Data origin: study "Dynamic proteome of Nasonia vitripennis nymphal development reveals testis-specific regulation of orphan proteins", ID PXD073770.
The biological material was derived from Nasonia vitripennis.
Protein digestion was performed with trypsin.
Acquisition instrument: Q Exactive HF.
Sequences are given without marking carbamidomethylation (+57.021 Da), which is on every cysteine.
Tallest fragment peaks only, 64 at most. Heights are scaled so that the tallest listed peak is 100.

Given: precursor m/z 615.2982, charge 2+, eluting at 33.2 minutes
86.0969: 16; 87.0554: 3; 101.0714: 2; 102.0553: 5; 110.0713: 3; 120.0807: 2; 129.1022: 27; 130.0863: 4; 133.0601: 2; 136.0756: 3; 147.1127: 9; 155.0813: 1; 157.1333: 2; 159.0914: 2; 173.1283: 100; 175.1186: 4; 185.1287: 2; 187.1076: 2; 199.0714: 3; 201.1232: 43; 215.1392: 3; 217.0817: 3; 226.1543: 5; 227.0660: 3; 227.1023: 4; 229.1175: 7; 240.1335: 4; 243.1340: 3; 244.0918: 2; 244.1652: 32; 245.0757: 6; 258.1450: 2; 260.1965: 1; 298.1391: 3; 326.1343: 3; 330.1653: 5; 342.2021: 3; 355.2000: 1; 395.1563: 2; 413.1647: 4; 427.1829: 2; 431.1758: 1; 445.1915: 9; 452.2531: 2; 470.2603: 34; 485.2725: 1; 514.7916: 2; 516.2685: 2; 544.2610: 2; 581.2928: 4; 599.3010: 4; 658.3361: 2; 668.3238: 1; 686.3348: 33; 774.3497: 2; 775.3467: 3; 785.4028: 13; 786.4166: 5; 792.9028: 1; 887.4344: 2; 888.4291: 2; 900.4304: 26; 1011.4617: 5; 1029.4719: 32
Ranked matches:
- SLEDVSEPEPK - 99%
Modifications: none | Theoretical neutral mass: 1228.5823 Da | Error: -0.4 ppm | Intensity explained: 85% | Bonds covered: 8 of 10 | Order not shown by the fragments: S1-L2, P8-E9
Ions assigned:
ion	m/z
y1	147.1127
y2	244.1652
y4	470.2603
y5	599.3010
y6	686.3348
y7	785.4028
y8	900.4304
y9	1029.4719
b2	201.1232
b3	330.1653
b4	445.1915
b5	544.2610
y1-H2O	129.1022
y1-NH3	130.0863
y2-H2O	226.1543
y3-H2O	355.2000
y4-H2O	452.2531
y5-H2O	581.2928
y6-H2O	668.3238
y9-H2O	1011.4617
b4-H2O	427.1829
a2	173.1283
a5	516.2685
internal VS	187.1076
internal SE-H2O	199.0714
internal LE-CO	215.1392
internal SE	217.0817
internal ED-H2O	227.0660
internal EP	227.1023
internal LE	243.1340
internal ED	245.0757
internal EDVS	431.1758
immonium L/I	86.0969
immonium E	102.0553